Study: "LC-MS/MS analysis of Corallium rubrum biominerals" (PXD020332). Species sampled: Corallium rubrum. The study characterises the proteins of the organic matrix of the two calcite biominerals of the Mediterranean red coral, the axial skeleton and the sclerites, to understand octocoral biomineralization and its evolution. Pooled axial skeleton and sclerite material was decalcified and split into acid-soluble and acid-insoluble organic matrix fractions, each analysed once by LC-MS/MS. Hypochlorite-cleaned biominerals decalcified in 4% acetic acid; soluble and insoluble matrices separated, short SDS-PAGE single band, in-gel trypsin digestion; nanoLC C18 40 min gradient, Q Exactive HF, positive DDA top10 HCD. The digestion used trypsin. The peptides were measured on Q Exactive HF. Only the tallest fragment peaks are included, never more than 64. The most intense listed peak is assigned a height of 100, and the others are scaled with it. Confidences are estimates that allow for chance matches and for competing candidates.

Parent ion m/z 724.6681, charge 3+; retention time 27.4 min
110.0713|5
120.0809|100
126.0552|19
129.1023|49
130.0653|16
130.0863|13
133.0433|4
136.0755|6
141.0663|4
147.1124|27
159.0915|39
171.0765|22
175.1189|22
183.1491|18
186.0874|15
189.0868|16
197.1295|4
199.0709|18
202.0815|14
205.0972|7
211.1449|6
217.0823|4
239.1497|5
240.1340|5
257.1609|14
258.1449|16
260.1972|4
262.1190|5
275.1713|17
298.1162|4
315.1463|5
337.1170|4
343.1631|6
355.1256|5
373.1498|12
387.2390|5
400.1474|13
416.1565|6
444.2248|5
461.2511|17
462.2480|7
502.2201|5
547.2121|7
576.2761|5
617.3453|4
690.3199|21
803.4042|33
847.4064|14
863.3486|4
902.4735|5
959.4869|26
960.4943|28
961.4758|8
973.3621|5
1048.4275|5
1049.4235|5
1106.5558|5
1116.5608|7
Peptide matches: {"ESSNFC[+57.0215]RANFGVLNDWQK": 0.99}
Modifications: carbamidomethylation on C6 | Chemical formula: C94H138N28O30S | Theoretical neutral mass: 2170.9854 Da | Precursor error: -1.4 ppm | From protein: Scleritin (I1VRM5) | Protein positions: 71-88 | Precursor neutral mass: 2170.982 Da | Residues the ladder does not order: E1-S2, S3-N9
Peak labels:
147.1124 → y1+
275.1713 → y2+
461.2511 → y3+
576.2761 → y4+
690.3199 → y5+
803.4042 → y6+
902.4735 → y7+
959.4869 → y8+
1106.5558 → y9+
217.0823 → b2+
129.1023 → y1-H2O+
130.0863 → y1-NH3+
257.1609 → y2-H2O+
258.1449 → y2-NH3+
444.2248 → y3-NH3+
199.0709 → b2-H2O+
400.1474 → b4-H2O+
547.2121 → b5-H2O+
863.3486 → b7-H2O+
1048.4275 → b9-H2O+
189.0868 → a2+
186.0874 → internal AN
202.0815 → internal SN
205.0972 → internal FG
262.1190 → internal NF
315.1463 → internal WQ
343.1631 → internal LND
416.1565 → internal NDW
502.2201 → internal C[+57.0215]RAN
120.0809 → Imm-F
133.0433 → Imm-C(cam)
159.0915 → Imm-W
960.4943 → y8+ isotope
1049.4235 → b9-H2O+ isotope